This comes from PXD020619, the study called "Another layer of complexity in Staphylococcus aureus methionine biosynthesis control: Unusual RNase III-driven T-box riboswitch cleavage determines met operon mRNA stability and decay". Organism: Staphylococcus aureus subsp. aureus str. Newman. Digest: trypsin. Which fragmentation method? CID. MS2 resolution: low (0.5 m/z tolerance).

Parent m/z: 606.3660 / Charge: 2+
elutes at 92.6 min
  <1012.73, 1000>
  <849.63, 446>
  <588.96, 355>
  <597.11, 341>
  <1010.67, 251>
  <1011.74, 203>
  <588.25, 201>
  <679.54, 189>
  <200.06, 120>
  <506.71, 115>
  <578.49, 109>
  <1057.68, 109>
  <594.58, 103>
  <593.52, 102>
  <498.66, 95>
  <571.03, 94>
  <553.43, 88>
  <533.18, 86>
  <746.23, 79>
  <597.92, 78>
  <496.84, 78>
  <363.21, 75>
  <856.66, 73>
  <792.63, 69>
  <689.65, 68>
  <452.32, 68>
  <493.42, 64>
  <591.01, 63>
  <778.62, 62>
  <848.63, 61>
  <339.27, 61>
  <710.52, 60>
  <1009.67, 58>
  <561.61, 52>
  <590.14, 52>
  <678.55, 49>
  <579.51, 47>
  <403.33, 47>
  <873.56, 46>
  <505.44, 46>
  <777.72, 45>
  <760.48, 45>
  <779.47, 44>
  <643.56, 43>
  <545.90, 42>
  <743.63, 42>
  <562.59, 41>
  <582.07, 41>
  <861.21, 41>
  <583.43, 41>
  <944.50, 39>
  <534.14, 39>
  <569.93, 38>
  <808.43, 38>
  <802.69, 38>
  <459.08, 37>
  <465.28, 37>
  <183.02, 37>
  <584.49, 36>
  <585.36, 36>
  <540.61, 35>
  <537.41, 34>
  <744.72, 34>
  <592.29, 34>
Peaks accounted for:
- y3, 339.27
- y4, 452.32
- y6, 679.54
- y7, 792.63
- y8, 849.63
- y9, 1012.73
- y9^2+, 506.71
- y10^2+, 571.03
- b2, 200.06
- b3, 363.21
- b5, 533.18
- b7, 760.48
- b8, 873.56
- b9, 944.50
- b10, 1057.68
- b4-NH3, 403.33
- precursor-H2O^2+, 597.11
- b5 13C, 534.14
Interpretation: AQYGINIIAIK(+8.01)
ID confidence: 99%
Runners-up: none in contention
Molecular formula: C50[13C]6H94N12[15N]2O15
Precursor error: +0.8 ppm
Matched intensity: 47%
Cleavages seen: 9 of 10
Protein's organism: Staphylococcus aureus
Order taken from the database: N6-I7